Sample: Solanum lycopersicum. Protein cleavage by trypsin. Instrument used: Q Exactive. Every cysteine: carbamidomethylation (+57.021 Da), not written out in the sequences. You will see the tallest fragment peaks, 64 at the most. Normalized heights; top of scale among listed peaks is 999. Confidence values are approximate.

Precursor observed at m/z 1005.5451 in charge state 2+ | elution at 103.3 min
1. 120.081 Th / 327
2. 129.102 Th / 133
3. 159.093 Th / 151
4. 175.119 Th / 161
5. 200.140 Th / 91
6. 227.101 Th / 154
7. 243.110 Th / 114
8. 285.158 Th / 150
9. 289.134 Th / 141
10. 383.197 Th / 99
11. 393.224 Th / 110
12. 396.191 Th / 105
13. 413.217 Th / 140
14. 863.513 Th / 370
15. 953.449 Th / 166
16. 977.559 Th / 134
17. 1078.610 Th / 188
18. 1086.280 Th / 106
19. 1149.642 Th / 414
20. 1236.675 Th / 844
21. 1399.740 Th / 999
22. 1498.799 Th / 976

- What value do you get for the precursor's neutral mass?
  Evaluating 2 × (m/z − 1.00728) gives 2009.076 Da.

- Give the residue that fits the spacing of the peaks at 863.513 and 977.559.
  It works out to 114.046, which fits asparagine (N) (residue mass 114.043).

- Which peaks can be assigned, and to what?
  y1 +R at 175.12; y3 +AF at 393.22; y7 at 863.51; y8 +N at 977.56; y9 +T at 1078.61; y10 +A at 1149.64; y11 +S at 1236.68; y12 +Y at 1399.74; y13 +V at 1498.80; b4 at 413.22; b4-NH3 at 396.19; a2 at 200.14; int(NQ) at 243.11; int(QGV) at 285.16; immonium F at 120.08

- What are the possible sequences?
  LNQGVVYSATNPFLLAFR [confident]

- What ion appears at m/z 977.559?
  The peak at m/z 977.559 is the ion y8, which here means the last 8 residues (NPFLLAFR), charge 1+.

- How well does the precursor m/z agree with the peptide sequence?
  Referenced to the computed m/z of 1005.5440, the error is +1.1 ppm.

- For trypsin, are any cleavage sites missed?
  Zero.